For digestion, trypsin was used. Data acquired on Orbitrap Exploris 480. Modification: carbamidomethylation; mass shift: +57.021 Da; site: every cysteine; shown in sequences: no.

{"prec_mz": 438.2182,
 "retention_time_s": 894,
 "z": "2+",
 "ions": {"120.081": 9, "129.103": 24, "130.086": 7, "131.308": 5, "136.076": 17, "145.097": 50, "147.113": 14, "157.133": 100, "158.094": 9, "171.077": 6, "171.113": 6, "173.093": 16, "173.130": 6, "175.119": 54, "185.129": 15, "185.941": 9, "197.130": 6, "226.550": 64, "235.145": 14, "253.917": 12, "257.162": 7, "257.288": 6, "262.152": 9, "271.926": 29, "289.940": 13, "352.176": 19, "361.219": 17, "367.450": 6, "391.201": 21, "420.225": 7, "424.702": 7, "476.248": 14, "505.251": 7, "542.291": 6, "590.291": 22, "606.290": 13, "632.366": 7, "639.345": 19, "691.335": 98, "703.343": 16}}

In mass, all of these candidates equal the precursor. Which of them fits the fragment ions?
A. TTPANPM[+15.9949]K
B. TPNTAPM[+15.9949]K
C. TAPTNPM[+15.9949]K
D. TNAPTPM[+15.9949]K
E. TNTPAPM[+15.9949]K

C: TAPTNPM[+15.9949]K.

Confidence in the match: 99%
Peak annotations:
147.113 → y1
391.201 → y3
606.290 → y5
703.343 → y6
352.176 → y6^2+
173.093 → b2
129.103 → y1-H2O
130.086 → y1-NH3
542.291 → y5-CH4SO
639.345 → y6-CH4SO
145.097 → a2
Another precursor seems to contribute: AITNDVSR, charge 2, m/z 438.23; its peaks: y1 175.119, b2 185.129, y2 262.152, y3 361.219, y4 476.248, y5 590.291, y6 691.335